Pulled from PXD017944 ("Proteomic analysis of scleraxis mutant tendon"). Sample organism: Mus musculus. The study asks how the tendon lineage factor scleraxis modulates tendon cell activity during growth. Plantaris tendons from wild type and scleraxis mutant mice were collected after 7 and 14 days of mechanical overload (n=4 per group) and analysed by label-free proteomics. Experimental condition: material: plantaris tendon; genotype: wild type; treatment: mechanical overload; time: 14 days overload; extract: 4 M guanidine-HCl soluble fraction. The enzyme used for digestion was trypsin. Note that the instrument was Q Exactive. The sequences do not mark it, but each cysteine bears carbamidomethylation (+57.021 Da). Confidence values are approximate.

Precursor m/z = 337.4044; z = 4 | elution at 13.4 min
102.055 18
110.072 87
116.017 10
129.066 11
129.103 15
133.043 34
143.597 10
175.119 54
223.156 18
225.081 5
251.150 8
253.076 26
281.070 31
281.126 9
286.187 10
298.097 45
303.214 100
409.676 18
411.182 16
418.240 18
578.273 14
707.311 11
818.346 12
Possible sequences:
  TCHIQECDKR | very strong, 99%
Modifications: only the fixed ones
Elemental formula: C52H87N19O19S2
Calculated mass: 1345.5867 Da
Error: +1.3 ppm
Matched intensity: 83%
Cleavages seen: 5 of 9
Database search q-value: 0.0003
Organism: Mus musculus
Peak identities:
y1	175.119
y2	303.214
y3	418.240
y4	578.273
y5	707.311
y2-NH3	286.187
y2-NH3^2	143.597
y4-NH3^2	281.126
y6-NH3	818.346
y6-NH3^2	409.676
internal HI-CO	223.156
internal HI	251.150
internal CH	298.097
internal CHI	411.182
Imm-E	102.055
Imm-H	110.072
Imm-C(cam)	133.043